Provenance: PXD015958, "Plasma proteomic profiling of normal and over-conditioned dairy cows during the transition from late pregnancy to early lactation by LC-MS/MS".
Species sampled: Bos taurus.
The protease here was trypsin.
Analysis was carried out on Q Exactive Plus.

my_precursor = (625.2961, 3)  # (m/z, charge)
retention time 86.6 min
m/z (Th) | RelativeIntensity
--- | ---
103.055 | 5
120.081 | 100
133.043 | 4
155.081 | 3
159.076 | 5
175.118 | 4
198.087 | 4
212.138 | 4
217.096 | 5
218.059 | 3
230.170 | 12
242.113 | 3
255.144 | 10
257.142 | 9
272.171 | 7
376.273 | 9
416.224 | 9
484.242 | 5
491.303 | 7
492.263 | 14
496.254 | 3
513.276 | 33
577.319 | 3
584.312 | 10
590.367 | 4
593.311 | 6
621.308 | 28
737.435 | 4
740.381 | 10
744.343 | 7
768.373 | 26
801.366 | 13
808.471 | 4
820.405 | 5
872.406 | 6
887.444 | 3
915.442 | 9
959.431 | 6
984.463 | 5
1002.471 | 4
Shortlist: {"[TMT6plex]-FDEFFSAGC[Carbamidomethyl]APGSPR": "high, 99%"}
Formula: C81[13C]4H121N20[15N]O25S
Monoisotopic mass: 1872.8668 Da
Precursor error: -0.2 ppm
Explained intensity: 86%
Bonds covered: 12 of 14
Source protein: Serotransferrin (TF, Q29443)
Residues: 499-513
Taxon: Bos taurus
Ion assignments:
- 120.081: Imm-F
- 133.043: Imm-C(cam)
- 155.081: internal PG
- 159.076: internal SA
- 175.118: y1
- 218.059: internal GC[Carbamidomethyl]
- 230.170: whole tag
- 242.113: internal PGS
- 255.144: y2-NH3
- 257.142: y5 2+
- 272.171: y2
- 416.224: y4
- 492.263: b2
- 496.254: y5-NH3
- 513.276: y5
- 584.312: y6
- 593.311: a3
- 621.308: b3
- 740.381: a4
- 744.343: y7
- 768.373: b4
- 801.366: y8
- 872.406: y9
- 887.444: a5
- 915.442: b5
- 959.431: y10
- 984.463: b6-H2O
- 1002.471: b6
Looks chimeric with: [TMT6plex]-TVM[Oxidation]ENFVAFVDK[TMT6plex], 3+, precursor 625.34. Ions: y1 376.273, y2 491.303, b3 577.319, y3 590.367, y4 737.435, y5 808.471, b5 820.405